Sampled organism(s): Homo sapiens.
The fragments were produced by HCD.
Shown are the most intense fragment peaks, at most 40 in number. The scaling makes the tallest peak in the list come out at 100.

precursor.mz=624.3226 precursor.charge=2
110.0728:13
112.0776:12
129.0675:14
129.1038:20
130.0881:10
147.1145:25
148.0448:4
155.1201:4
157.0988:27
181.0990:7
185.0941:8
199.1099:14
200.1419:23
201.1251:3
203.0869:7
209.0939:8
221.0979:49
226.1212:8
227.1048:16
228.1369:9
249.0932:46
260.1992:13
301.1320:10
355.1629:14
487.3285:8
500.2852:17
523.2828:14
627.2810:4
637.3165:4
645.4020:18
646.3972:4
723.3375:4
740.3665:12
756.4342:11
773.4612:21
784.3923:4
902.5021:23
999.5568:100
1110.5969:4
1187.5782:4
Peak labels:
147.1145 y1 +K
260.1992 y2 +L
487.3285 y4 +NL
645.4020 y6 +SA
773.4612 y7 +Q
902.5021 y8 +E
999.5568 y9 +P
500.2852 y9^2
249.0932 b2 +M(ox)T
129.1038 y1-H2O
130.0881 y1-NH3
756.4342 y7-NH3
185.0941 b2-CH4SO
221.0979 a2
181.0990 internal-TP-H2O
199.1099 internal-TP
200.1419 internal-NL-CO
209.0939 internal-PE-H2O
227.1048 internal-PE
228.1369 internal-NL
355.1629 internal-PEQ
627.2810 internal-PEQSAN
Top candidate: M(ox)TPEQSANLLK (confidence 0.99)
PTMs: oxidation on M1 | Elemental formula: C52H90N14O19S | Theoretical neutral mass: 1246.6227 Da | Error: +6.3 ppm | Bonds covered: 7 of 10 | From protein: Leucine carboxyl methyltransferase 1 (LCMT1, Q9UIC8) | Protein's organism: Homo sapiens